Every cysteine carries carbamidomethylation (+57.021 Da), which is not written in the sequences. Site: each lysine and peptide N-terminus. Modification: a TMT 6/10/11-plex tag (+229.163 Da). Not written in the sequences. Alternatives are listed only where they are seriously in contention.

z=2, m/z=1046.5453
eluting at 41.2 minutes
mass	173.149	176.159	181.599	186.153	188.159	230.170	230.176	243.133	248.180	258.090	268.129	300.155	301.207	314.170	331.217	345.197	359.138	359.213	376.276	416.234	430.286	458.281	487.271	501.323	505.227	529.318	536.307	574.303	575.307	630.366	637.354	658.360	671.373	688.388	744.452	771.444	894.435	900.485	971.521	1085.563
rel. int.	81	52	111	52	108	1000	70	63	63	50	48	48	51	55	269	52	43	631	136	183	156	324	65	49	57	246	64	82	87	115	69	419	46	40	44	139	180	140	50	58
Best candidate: EVAELEANLPCTCK - confident
Formula: C83[13C]8H152N20[15N]2O29S2 | Theoretical neutral mass: 2091.0746 Da | Explained intensity: 77% | Backbone bonds with an ion: 12 of 13 | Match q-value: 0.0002 | Taxon: Rattus norvegicus | Measured neutral mass: 2091.076 Da | Order not fixed by the main ion series: P10-C11
Annotation: 230.170 (whole tag); 243.133 (int EL); 258.090 (int PC); 300.155 (int VAE); 314.170 (int AEL); 331.217 (a1); 359.138 (int PCT); 359.213 (b1); 376.276 (y1); 430.286 (a2); 458.281 (b2); 501.323 (a3); 529.318 (b3); 536.307 (y2); 630.366 (a4); 637.354 (y3); 658.360 (b4); 771.444 (b5); 894.435 (y5); 900.485 (b6); 971.521 (b7); 1085.563 (b8)

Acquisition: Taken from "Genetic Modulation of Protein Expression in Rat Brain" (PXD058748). The sample is from Rattus norvegicus. Sample conditions: material: whole brain. The digestion used trypsin. Instrument: Orbitrap Fusion (fragmentation by HCD).